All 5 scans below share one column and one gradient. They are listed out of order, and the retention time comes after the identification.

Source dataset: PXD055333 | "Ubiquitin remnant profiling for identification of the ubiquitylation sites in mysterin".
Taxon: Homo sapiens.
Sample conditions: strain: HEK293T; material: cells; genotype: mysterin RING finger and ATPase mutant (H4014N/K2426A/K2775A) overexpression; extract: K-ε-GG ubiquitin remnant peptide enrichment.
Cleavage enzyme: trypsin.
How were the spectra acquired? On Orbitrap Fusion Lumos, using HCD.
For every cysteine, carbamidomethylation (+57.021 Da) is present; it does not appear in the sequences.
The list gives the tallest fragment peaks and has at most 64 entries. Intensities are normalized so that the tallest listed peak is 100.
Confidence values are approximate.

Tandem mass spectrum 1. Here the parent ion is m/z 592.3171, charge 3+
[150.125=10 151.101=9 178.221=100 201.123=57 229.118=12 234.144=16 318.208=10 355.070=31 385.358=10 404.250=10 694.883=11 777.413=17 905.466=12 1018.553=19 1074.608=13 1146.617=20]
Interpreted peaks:
| m/z | ion |
|---|---|
| 234.144 | y2 +SK |
| 404.250 | y4 +GL |
| 777.413 | y7 +EML |
| 905.466 | y8 +Q |
| 1018.553 | y9 +L |
| 1146.617 | y10 +Q |
| 694.883 | y11++ +K(gg) |
| 229.118 | b2 +DL |
| 201.123 | a2 |
Putative peptide: DLSAK(gg)QLQEMLGLSK
P(correct): 99%
Recorded at 85.3 min

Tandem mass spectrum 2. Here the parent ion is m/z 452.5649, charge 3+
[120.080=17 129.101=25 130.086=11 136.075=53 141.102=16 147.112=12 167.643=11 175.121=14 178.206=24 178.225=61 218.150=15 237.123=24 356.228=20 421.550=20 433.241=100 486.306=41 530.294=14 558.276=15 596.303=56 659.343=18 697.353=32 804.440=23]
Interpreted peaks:
| m/z | ion |
|---|---|
| 147.112 | y1 +K |
| 218.150 | y2 +A |
| 433.241 | y4 +SQ |
| 596.303 | y5 +Y |
| 697.353 | y6 +T |
| 356.228 | b2 +K(gg)L |
| 530.294 | b4 +SS |
| 659.343 | b5 +E |
| 129.101 | y1-H2O |
| 130.086 | y1-NH3 |
| 136.075 | imm Y |
Putative peptide: K(gg)LSSETYSQAK
P(correct): 99%
Recorded at 34.5 min

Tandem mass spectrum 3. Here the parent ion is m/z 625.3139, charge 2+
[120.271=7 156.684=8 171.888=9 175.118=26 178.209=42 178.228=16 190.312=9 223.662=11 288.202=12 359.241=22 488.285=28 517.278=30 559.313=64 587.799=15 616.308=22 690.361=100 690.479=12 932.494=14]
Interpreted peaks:
| m/z | ion |
|---|---|
| 175.118 | y1 +R |
| 288.202 | y2 +I |
| 359.241 | y3 +A |
| 488.285 | y4 +E |
| 559.313 | y5 +A |
| 690.361 | y6 +M |
| 932.494 | y7 +K(gg) |
| 517.278 | y8++ +T |
| 616.308 | precursor-H2O++ |
Putative peptide: ESTK(gg)MAEAIR
P(correct): 99%
Recorded at 39.8 min

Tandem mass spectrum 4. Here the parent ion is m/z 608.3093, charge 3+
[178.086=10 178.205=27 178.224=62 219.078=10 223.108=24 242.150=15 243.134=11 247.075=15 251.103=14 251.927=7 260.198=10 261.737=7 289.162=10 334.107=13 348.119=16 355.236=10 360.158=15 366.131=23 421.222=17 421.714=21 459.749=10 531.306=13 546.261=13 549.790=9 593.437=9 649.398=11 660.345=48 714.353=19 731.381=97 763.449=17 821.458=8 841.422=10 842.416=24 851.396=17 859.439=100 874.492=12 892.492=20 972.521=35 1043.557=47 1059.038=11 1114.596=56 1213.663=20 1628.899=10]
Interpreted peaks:
| m/z | ion |
|---|---|
| 289.162 | y2 +NR |
| 531.306 | y3 +K(gg) |
| 660.345 | y4 +E |
| 731.381 | y5 +A |
| 859.439 | y6 +Q |
| 972.521 | y7 +I |
| 1043.557 | y8 +A |
| 1114.596 | y9 +A |
| 1213.663 | y10 +V |
| 251.103 | b2 +YS |
| 366.131 | b3 +D |
| 851.396 | b8 |
| 714.353 | y5-NH3 |
| 841.422 | y6-H2O |
| 842.416 | y6-NH3 |
| 421.222 | y6-H2O++ |
| 421.714 | y6-NH3++ |
| 348.119 | b3-H2O |
| 223.108 | a2 |
| 219.078 | DM-CO internal |
| 242.150 | IQ internal |
| 247.075 | DM internal |
| 334.107 | SDM internal |
| 355.236 | IVAA internal |
| 360.158 | DMI internal |
Putative peptide: YSDMIVAAIQAEK(gg)NR
P(correct): 99%
Recorded at 71.2 min

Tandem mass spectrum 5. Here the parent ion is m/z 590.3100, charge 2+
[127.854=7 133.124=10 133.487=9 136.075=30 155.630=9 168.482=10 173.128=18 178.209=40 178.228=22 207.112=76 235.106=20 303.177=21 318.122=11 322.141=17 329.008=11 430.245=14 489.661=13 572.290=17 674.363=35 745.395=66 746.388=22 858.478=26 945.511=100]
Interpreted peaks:
| m/z | ion |
|---|---|
| 303.177 | y2 +QR |
| 674.363 | y4 +K(gg)E |
| 745.395 | y5 +A |
| 858.478 | y6 +L |
| 945.511 | y7 +S |
| 235.106 | b2 +AY |
| 322.141 | b3 +S |
| 207.112 | a2 |
| 136.075 | imm Y |
Putative peptide: AYSLAK(gg)EQR
P(correct): 99%
Recorded at 37.0 min